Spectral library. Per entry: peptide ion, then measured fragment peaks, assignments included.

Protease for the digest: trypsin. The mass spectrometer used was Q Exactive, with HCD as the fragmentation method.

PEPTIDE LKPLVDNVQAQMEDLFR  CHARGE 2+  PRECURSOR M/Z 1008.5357
• 143.12(34)
• 147.11(27)
• 159.09(10)
• 167.08(12)
• 169.13(15)
• 171.11(28)
• 171.15(12)
• 175.12(47) (y1)
• 183.11(25)
• 183.15(86)
• 187.14(25)
• 197.13(14)
• 199.14(14)
• 200.14(11)
• 201.12(48)
• 204.09(13)
• 211.14(100)
• 213.09(10)
• 215.14(19)
• 226.08(17)
• 228.13(15)
• 229.12(22)
• 231.10(10)
• 242.19(11) (b2)
• 248.07(12)
• 254.15(28)
• 259.09(18)
• 262.09(11)
• 272.16(16)
• 291.17(11)
• 298.14(14)
• 310.21(31) (int PLV)
• 317.09(11)
• 322.19(11) (y2)
• 329.15(15) (int VDN)
• 354.14(38)
• 354.17(15)
• 367.23(21)
• 411.19(12)
• 425.24(42) (int PLVD)
• 435.27(42) (y3)
• 439.23(15)
• 467.23(31)
• 522.26(20)
• 524.27(13)
• 539.28(14) (int PLVDN)
• 542.19(11)
• 550.30(14) (y4)
• 624.30(14)
• 638.35(14) (int PLVDNV)
• 810.38(14) (y6)
• 834.45(24)
• 834.95(47)
• 887.94(20) (y15 2+)
• 938.44(13) (y7)
• 1120.52(13) (y9-NH3)
• 1137.54(44) (y9)
• 1236.60(15) (y10)
• 1350.64(23) (y11)
• 1422.76(13)
• 1435.69(18)
• 1465.68(29) (y12)
• 1564.75(16) (y13)
• 1774.88(16) (y15)
Match probability: 99%

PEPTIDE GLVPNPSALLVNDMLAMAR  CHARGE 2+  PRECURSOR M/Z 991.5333
• 138.06(100)
• 141.10(5)
• 143.12(16) (a2)
• 144.07(12)
• 147.11(15)
• 151.04(9)
• 155.08(9)
• 159.09(15)
• 167.03(9)
• 167.08(30)
• 168.07(34)
• 169.10(11)
• 169.13(12)
• 171.11(18) (b2)
• 173.13(22)
• 175.12(24) (y1)
• 179.03(17)
• 183.11(13)
• 183.15(9)
• 184.07(5)
• 184.11(13)
• 185.09(11)
• 186.08(19)
• 187.07(5)
• 187.11(11)
• 197.04(10)
• 197.13(13)
• 201.12(26)
• 204.09(42)
• 211.14(8)
• 212.10(76)
• 213.09(11)
• 215.14(8)
• 217.08(9)
• 226.12(5)
• 227.18(11)
• 228.13(10)
• 229.12(11)
• 235.11(11)
• 238.12(16)
• 244.17(8)
• 245.11(17)
• 256.13(18)
• 258.14(5)
• 268.17(8)
• 274.09(17)
• 300.16(10)
• 341.22(8)
• 365.22(8)
• 369.21(14)
• 396.19(8)
• 448.23(9) (y4)
• 449.21(5)
• 450.20(5)
• 482.30(9)
• 580.31(5)
• 692.36(10) (y6)
• 751.90(8)
• 921.43(20) (y8)
• 1020.50(20) (y9)
• 1133.58(23) (y10)
• 1246.66(5) (y11)
• 1501.79(17) (y14)
• 1502.78(17) (y14 13C)
Match probability: 99%